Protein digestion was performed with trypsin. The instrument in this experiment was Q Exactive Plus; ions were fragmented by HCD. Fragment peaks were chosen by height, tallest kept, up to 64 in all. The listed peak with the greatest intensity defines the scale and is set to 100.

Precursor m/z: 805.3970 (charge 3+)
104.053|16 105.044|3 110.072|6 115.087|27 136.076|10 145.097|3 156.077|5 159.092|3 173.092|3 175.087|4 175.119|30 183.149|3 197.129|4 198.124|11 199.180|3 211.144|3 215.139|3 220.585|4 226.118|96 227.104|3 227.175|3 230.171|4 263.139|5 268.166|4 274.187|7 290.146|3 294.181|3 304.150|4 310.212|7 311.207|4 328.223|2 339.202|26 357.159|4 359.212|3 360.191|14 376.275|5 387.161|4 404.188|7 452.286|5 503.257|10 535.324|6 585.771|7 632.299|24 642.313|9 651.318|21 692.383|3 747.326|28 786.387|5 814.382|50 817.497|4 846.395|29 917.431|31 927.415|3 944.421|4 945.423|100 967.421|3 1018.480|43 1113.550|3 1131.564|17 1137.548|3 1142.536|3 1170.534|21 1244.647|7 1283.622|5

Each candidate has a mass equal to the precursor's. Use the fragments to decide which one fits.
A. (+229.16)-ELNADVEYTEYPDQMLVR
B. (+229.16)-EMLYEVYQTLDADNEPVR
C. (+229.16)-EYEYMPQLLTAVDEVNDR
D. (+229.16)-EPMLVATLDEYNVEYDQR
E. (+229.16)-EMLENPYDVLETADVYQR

C, i.e. (+229.16)-EYEYMPQLLTAVDEVNDR. b and y ions matched: 3 for A, 3 for B, 17 for C, 2 for D and 2 for E.

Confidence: very high
Interpreted peaks: 104.05 = imm. M; 136.08 = imm. Y; 145.10 = internal TA-CO; 173.09 = internal TA; 175.12 = y1; 197.13 = internal LT-H2O; 198.12 = internal PQ-CO; 199.18 = internal LL-CO; 215.14 = internal LT; 226.12 = internal PQ; 227.18 = internal LL; 230.17 = tag ion; 290.15 = y2; 310.21 = internal LLT-H2O; 328.22 = internal LLT; 339.20 = internal PQL; 357.16 = internal MPQ; 359.21 = b1; 387.16 = y3-NH3; 404.19 = y3; 452.29 = internal PQLL; 503.26 = y4; 632.30 = y5; 651.32 = b3; 747.33 = y6; 786.39 = a4; 814.38 = b4; 846.40 = y7; 917.43 = y8; 927.42 = b5-H2O; 945.42 = b5; 1018.48 = y9; 1113.55 = y10-H2O; 1131.56 = y10; 1142.54 = a7; 1170.53 = b7; 1244.65 = y11; 1283.62 = b8